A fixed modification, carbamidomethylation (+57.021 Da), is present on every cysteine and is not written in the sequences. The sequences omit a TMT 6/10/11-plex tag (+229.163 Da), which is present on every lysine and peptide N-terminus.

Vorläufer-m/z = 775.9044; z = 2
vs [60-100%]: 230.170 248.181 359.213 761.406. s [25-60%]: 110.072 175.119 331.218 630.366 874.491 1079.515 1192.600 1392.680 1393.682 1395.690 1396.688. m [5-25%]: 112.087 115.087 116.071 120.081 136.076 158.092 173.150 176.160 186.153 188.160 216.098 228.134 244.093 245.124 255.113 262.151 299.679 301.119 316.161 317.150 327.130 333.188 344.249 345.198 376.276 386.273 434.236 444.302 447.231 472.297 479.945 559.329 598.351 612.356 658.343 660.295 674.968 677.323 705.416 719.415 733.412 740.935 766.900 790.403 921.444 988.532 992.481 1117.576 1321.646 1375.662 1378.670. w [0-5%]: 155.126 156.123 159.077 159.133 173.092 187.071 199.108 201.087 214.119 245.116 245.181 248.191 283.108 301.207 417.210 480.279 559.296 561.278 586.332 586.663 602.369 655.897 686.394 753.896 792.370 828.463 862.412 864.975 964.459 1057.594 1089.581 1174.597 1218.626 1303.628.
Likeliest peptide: EISAMINETASR - confident, 99%
Matched intensity: 54%
Backbone bonds with an ion: 11 of 11
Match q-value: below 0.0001
Measured neutral mass: 1549.794 Da
Peak identities: R-NH3 immonium (112.09), y1-NH3 (158.09), SA internal (159.08), TA internal (173.09), y1 (175.12), NE-CO internal (216.10), IN internal (228.13), tag ion (230.17), NE internal (244.09), y2-NH3 (245.12), y2 (262.15), y3-NH3 (316.16), a1 (331.22), y3 (333.19), b1 (359.21), y4-NH3 (417.21), y4 (434.24), a2 (444.30), b2 (472.30), b3 (559.33), a4 (602.37), b4-H2O (612.36), b4 (630.37), y6-NH3 (660.30), y6 (677.32), a5 (733.41), b5 (761.41), parent-H2O(2+) (766.90), y7 (790.40), b6 (874.49), y8 (921.44), b7 (988.53), y9 (992.48), y10 (1079.52), a8 (1089.58), b8 (1117.58), y11-H2O (1174.60), y11 (1192.60), b9 (1218.63)

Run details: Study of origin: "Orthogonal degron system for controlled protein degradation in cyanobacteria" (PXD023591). The material is from Synechococcus elongatus PCC 7942 = FACHB-805. The study installs and optimizes an orthogonal degron system for inducible, controlled protein degradation in the cyanobacterium Synechococcus elongatus PCC 7942. Proteome-wide effects were assessed by TMT-labelled quantitative proteomics comparing uninduced cultures with cultures induced for 2 h and 4 h, three replicates each, all multiplexed in one run. Conditions of this sample: strain: PCC 7942; method: TMT labelling, nanoLC-MS/MS Q Exactive HF-X, HCD DDA; mixed conditions: uninduced, 2 h induced, 4 h induced degron system (3 replicates each). The digesting enzyme was trypsin.